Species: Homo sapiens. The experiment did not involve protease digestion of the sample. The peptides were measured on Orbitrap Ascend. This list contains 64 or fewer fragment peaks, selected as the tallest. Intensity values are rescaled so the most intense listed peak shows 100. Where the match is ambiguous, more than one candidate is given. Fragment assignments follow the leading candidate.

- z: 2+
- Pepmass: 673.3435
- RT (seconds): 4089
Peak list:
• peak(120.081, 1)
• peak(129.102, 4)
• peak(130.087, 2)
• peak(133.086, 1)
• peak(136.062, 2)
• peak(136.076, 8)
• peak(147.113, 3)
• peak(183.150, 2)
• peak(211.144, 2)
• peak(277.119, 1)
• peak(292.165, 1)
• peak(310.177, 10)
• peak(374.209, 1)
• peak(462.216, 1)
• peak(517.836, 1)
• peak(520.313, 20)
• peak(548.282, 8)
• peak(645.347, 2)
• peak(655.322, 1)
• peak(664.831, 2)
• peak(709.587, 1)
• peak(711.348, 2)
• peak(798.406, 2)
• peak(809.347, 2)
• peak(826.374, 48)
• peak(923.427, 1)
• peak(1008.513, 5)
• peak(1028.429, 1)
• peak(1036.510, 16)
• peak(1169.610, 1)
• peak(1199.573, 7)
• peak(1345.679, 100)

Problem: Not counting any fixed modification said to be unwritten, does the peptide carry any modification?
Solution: Nope.

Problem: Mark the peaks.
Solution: y1 at 147.113, y2 at 310.177, y4 at 520.313, y6 at 798.406, b4 at 548.282, b5 at 711.348, b6 at 826.374, b7 at 923.427, b7^2 at 462.216, b8 at 1036.510, b9 at 1199.573, y1-H2O at 129.102, y1-NH3 at 130.087, y2-H2O at 292.165, b6-NH3 at 809.347, a8 at 1008.513, parent-NH3^2 at 664.831, parent at 1345.679, int. PL-CO at 183.150, int. PL at 211.144, int. PLY at 374.209, imm. Y at 136.076

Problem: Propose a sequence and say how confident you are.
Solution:
- RIYDYDPLYK, confident

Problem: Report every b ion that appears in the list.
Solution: b4, b5, b6, b7, b8 and b9.

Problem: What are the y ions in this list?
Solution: y1, y2, y4 and y6.

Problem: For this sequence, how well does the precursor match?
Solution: By calculation the m/z is 673.3430, which means an error of +0.8 ppm.

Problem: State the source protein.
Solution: DNA dC->dU-editing enzyme APOBEC-3A (APOBEC3A, P31941), residues 128 to 137; number of other genes with the same peptide: 1.